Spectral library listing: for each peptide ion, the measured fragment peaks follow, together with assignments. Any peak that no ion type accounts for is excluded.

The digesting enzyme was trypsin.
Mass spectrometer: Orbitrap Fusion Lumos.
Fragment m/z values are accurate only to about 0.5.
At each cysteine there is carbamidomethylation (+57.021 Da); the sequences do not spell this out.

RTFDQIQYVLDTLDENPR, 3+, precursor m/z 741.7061
{272.49, 8} "y2"
{369.44, 8} "y3-NH3"
{381.57, 13} "b6^2"
{386.45, 9} "y3"
{445.52, 17} "b7^2"
{515.42, 26} "y4"
{520.49, 16} "b4"
{526.83, 17} "b8^2"
{576.53, 10} "b9^2"
{630.44, 52} "y5"
{648.46, 51} "b5"
{733.53, 15} "a6"
{761.56, 38} "b6"
{826.57, 6} "y7-H2O"
{844.56, 50} "y7"
{861.54, 9} "a7"
{889.58, 97} "b7"
{941.53, 21} "y8-H2O"
{959.56, 92} "y8"
{1024.61, 20} "a8"
{1035.53, 6} "b8-NH3"
{1052.60, 90} "b8"
{1054.58, 21} "y9-H2O"
{1072.63, 100} "y9"
{1151.65, 65} "b9"
{1153.63, 10} "y10-H2O"
{1171.66, 29} "y10"
{1264.67, 14} "b10"
{1316.72, 7} "y11-H2O"
{1334.71, 29} "y11"
{1379.70, 11} "b11"
{1462.73, 12} "y12"
Confidence in the match: almost certain, 99%

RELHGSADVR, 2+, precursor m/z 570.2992
{175.12, 2} "y1"
{274.21, 43} "y2"
{849.45, 7} "b8-NH3"
{866.43, 100} "b8"
{983.57, 3} "y9"
Confidence in the match: almost certain, 99%

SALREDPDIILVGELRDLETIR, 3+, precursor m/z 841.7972
{672.57, 72} "b6"
{746.46, 14} "y6"
{820.86, 51} "y14^2"
{884.56, 50} "b8"
{926.64, 100} "y16^2"
{947.38, 45} "b17^2"
{997.63, 45} "b9"
{1039.75, 17} "y18-H2O^2"
{1048.86, 39} "y18^2"
{1068.38, 44} "b19^2"
{1110.67, 33} "b10"
{1118.44, 41} "b20^2 or y19-NH3^2"
{1175.06, 17} "b21^2 or y20-NH3^2"
{1184.70, 44} "y10-NH3"
{1223.71, 17} "b11"
{1283.76, 22} "y11-NH3"
{1396.82, 14} "y12-NH3"
{1508.83, 21} "b14"
Confidence in the match: almost certain, 99%

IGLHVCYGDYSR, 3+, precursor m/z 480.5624
{157.19, 12} "y1-H2O"
{421.33, 5} "b4"
{425.31, 29} "y3"
{520.38, 7} "b5"
{540.33, 23} "y4"
{579.04, 51} "y9^2"
{597.34, 46} "y5"
{635.55, 12} "y10^2"
{664.02, 100} "y11^2"
{680.40, 16} "b6"
{760.34, 30} "y6"
{902.41, 11} "y7-H2O"
{920.38, 67} "y7"
{1019.48, 52} "y8"
Confidence in the match: almost certain, 99%

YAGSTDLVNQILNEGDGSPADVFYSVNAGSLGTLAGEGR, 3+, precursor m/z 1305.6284
{418.25, 18} "y4"
{489.27, 19} "y5"
{602.30, 12} "y6"
{703.39, 11} "y7"
{708.43, 9} "b7"
{760.44, 49} "y8"
{789.38, 9} "b8-H2O"
{807.50, 11} "b8"
{873.55, 22} "y9"
{921.55, 10} "b9"
{960.57, 22} "y10"
{999.60, 9} "y11-H2O"
{1017.58, 79} "y11"
{1049.56, 20} "b10"
{1088.61, 46} "y12"
{1144.58, 14} "b11-H2O"
{1162.67, 21} "b11"
{1184.66, 13} "y13-H2O"
{1202.67, 100} "y13"
{1275.66, 18} "b12"
{1301.72, 36} "y14"
{1371.74, 12} "b13-H2O or y15-NH3"
{1388.76, 86} "y15"
{1518.82, 12} "b14"
{1533.79, 11} "y16-H2O"
{1551.80, 55} "y16"
{1681.89, 12} "y17-NH3"
{1698.88, 55} "y17"
{1797.94, 16} "y18"
{1817.88, 11} "b18-NH3"
{1834.93, 12} "b18"
{1912.95, 9} "y19"
Confidence in the match: almost certain, 99%

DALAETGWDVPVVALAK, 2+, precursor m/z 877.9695
{187.15, 16} "b2"
{300.23, 40} "b3"
{371.20, 21} "b4"
{402.35, 19} "y4"
{500.32, 23} "b5"
{697.54, 91} "y7"
{796.62, 37} "y8"
{911.60, 64} "y9"
{1097.71, 51} "y10"
{1154.74, 100} "y11"
{1255.75, 83} "y12"
{1366.74, 17} "y13-H2O"
{1384.79, 54} "y13"
{1455.85, 28} "y14"
Confidence in the match: almost certain, 99%